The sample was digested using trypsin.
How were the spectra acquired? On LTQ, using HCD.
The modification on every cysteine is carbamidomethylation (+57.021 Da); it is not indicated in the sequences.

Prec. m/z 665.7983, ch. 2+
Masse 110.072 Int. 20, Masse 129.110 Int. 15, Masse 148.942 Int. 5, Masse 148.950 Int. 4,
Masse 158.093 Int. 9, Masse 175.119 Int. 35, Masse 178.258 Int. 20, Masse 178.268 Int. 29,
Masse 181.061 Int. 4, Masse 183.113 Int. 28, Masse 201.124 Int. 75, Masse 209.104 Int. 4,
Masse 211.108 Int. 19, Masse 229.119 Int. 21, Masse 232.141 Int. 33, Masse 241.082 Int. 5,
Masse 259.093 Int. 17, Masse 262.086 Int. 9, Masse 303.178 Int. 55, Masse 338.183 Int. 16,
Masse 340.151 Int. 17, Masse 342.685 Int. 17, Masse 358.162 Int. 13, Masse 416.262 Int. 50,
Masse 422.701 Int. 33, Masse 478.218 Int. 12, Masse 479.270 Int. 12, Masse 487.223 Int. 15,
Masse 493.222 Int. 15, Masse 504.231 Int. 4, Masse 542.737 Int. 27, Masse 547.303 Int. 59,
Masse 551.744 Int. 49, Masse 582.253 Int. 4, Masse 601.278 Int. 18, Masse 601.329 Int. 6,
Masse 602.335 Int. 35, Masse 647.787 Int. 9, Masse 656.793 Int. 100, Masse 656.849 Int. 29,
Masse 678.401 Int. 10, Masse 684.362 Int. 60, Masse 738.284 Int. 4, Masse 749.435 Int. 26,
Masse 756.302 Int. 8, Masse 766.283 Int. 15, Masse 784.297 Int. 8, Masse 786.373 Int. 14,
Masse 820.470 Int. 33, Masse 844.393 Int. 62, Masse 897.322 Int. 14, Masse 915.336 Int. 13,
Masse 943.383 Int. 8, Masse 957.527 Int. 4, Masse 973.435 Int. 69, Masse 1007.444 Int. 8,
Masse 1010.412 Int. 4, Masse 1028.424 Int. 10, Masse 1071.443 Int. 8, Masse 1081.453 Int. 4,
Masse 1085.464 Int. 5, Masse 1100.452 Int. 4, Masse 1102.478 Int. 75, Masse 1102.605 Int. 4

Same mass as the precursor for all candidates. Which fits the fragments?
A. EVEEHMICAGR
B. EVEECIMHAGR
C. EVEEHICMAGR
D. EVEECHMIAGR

Best fit: D
The number of matched b and y ions is 13 for A, 15 for B, 13 for C and 19 for D.

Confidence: 0.99
Labelled peaks: 656.793: parent-18^2, 1102.478: y9, 201.124: a2, 973.435: y8, 844.393: y7, 684.362: y6, 547.303: y5, 303.178: y3, 416.262: y4, 551.744: y9^2, 175.119: y1, 422.701: y7^2, 232.141: y2, 542.737: y9-18^2, 229.119: b2, 110.072: H immonium, 211.108: b2-18, 601.278: y10^2, 259.093: int. EE, 342.685: y6^2, 340.151: b3-18, 487.223: y8^2, 766.283: b6-18, 897.322: b7-18, 358.162: b3, 915.336: b7, 478.218: y8-18^2, 1028.424: b8, 158.093: y1-17, 756.302: a6, 784.297: b6, 241.082: int. EE-18, 1010.412: b8-18, 1081.453: b9-18